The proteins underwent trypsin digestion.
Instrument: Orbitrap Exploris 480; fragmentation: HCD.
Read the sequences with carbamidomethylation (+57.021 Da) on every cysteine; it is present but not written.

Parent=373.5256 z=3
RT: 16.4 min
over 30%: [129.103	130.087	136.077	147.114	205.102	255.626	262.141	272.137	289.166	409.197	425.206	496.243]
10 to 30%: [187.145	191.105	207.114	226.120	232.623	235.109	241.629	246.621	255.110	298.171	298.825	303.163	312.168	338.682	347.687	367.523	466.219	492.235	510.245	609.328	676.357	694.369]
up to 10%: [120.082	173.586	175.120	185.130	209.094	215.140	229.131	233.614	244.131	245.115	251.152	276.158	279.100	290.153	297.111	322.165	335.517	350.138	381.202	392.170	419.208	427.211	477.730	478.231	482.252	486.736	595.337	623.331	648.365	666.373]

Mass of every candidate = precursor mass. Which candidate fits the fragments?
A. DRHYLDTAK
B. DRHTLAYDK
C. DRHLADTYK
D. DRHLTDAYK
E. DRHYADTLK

Best fit: B

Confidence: high
Fragment assignments:
y1	147.114
y2	262.141
y3	425.206
y4	496.243
y5	609.328
b2	272.137
b3	409.197
b3 2+	205.102
b4	510.245
b4 2+	255.626
b5	623.331
b5 2+	312.168
b6	694.369
b6 2+	347.687
b8 2+	486.736
y1-H2O	129.103
y1-NH3	130.087
y2-H2O	244.131
y2-NH3	245.115
y4-H2O	478.231
b2-NH3	255.110
b3-NH3	392.170
b4-H2O	492.235
b4-H2O 2+	246.621
b5-H2O 2+	303.163
b6-H2O	676.357
b6-H2O 2+	338.682
b8-H2O 2+	477.730
a3	381.202
a4	482.252
a5	595.337
a6	666.373
parent-H2O 3+	367.523
internal-LA	185.130
internal-TL-CO	187.145
internal-AY-CO	207.114
internal-TL	215.140
internal-AY	235.109
internal-YD	279.100
internal-AYD	350.138
immonium Y	136.077